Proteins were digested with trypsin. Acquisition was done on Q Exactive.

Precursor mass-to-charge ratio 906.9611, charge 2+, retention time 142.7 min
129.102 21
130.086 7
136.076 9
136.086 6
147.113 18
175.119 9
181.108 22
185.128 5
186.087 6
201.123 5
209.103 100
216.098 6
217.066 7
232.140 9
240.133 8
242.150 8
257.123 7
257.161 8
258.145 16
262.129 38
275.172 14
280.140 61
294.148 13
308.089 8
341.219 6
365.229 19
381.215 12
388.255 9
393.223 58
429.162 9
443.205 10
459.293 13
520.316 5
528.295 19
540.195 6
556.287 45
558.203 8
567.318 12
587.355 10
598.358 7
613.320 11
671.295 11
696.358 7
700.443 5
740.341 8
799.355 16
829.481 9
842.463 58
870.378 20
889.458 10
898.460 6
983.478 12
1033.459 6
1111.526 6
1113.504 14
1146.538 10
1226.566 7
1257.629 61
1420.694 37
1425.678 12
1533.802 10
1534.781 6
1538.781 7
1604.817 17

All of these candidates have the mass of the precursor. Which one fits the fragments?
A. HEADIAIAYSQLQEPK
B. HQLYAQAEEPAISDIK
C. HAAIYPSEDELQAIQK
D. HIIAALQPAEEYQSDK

C, i.e. HAAIYPSEDELQAIQK.

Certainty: secure, 99%
Labelled peaks: {"y1": 147.113, "y2": 275.172, "y3": 388.255, "y4": 459.293, "y5": 587.355, "y6": 700.443, "y7": 829.481, "y11": 1257.629, "y12": 1420.694, "y14": 1604.817, "b2": 209.103, "b3": 280.140, "b4": 393.223, "b5": 556.287, "b11": 1226.566, "b13": 1425.678, "y1-H2O": 129.102, "y1-NH3": 130.086, "y2-H2O": 257.161, "y2-NH3": 258.145, "b3-H2O": 262.129, "a2": 181.108, "a4": 365.229, "a5": 528.295, "internal AI": 185.128, "internal LQ": 242.150, "internal PSED": 429.162, "internal PSEDE": 558.203, "imm. Y": 136.076}